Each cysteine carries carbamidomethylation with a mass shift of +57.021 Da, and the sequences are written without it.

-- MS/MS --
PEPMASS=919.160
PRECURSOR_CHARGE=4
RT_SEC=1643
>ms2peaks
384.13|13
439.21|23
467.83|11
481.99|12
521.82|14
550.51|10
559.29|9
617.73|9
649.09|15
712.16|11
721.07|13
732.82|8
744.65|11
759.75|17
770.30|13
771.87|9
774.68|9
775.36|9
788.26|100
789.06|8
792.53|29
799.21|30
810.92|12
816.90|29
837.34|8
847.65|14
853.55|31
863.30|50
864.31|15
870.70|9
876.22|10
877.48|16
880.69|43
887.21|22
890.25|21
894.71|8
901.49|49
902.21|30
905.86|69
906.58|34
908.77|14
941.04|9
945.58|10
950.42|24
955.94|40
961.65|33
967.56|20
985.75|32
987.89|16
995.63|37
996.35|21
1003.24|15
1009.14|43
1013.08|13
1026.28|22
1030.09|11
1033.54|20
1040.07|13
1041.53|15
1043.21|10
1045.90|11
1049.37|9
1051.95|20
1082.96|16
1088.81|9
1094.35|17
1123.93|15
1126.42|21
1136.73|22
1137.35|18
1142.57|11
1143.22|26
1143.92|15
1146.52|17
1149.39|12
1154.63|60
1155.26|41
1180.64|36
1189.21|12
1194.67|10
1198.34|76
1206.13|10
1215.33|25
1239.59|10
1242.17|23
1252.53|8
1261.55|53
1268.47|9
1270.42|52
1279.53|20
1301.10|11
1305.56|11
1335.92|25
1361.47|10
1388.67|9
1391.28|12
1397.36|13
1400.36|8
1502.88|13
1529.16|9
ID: TEYQQAAAANSGSSGSSSTEGQGEQQQQQASGEKKE - highly likely
PTMs: none
Molecular formula: C144H229N47O66
Monoisotopic mass: 3672.6008 Da
Intensity explained: 25%
Bonds covered: 9 of 35
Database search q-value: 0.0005
Protein: Heat shock 70 kDa protein, mitochondrial, putative (Tb06.4F7.750, Q585X3)
Protein positions: 622-657
Order not shown by the fragments: T1-Q5, A9-S11, G12-S13, G15-S18, T19-E20, G21-E24, Q25-E36
Ions assigned: 775.36 is b7-NH3; 792.53 is b7; 799.21 is y23+++; 863.30 is b8; 864.31 is b8 iso1; 876.22 is y26+++ or y8; 880.69 is y16++; 961.65 is y29+++; 995.63 is y18++; 1009.14 is y31+++; 1154.63 is y22++; 1198.34 is y23++; 1270.42 is y25++; 1279.53 is b13; 1388.67 is y12

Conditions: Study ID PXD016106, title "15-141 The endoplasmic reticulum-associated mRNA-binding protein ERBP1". The sample analysed here came from Trypanosoma brucei. Conditions of this sample: material: bloodstream-form cells, affinity-purified protein complexes; extract: tandem affinity purification eluate. Protein digestion was performed with trypsin. Acquisition details: instrument LTQ Orbitrap, fragmentation CID. Expect fragment mass errors of up to 0.5 m/z.